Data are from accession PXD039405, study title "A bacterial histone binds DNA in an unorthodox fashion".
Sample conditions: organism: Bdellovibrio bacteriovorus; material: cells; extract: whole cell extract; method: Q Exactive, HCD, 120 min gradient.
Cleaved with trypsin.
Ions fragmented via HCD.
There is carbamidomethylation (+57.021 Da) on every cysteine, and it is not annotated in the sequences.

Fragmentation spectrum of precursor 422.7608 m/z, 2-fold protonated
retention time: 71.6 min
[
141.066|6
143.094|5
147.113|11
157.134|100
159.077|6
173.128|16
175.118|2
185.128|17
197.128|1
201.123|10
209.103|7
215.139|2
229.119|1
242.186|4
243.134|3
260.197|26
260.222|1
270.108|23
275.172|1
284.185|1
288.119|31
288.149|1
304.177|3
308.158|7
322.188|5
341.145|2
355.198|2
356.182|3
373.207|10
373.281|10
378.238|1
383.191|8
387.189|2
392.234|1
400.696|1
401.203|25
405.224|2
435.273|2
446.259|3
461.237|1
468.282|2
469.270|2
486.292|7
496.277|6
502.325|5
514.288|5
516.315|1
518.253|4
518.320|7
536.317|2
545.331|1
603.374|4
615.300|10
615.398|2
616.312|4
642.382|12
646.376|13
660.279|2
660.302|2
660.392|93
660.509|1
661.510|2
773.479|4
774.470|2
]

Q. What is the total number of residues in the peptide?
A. Residue count: 8.

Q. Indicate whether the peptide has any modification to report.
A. None.

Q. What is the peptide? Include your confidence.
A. AIGTEILK - secure

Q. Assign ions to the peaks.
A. 147.113 y1, 260.197 y2, 373.281 y3, 502.325 y4, 603.374 y5, 660.392 y6, 773.479 y7, 185.128 b2, 242.186 y2-H2O, 642.382 y6-H2O, 322.188 y6-NH3^2, 378.238 y7-H2O^2, 157.134 a2, 141.066 internal-GT-H2O, 159.077 internal-GT, 215.139 internal-EI-CO, 243.134 internal-EI, 270.108 internal-GTE-H2O, 288.119 internal-GTE, 401.203 internal-IGTE
Looks chimeric with: HALLTLPGGEGAK [z=3] - 209.103 b2, 275.172 y3, 435.273 b4, 461.237 y5, 536.317 b5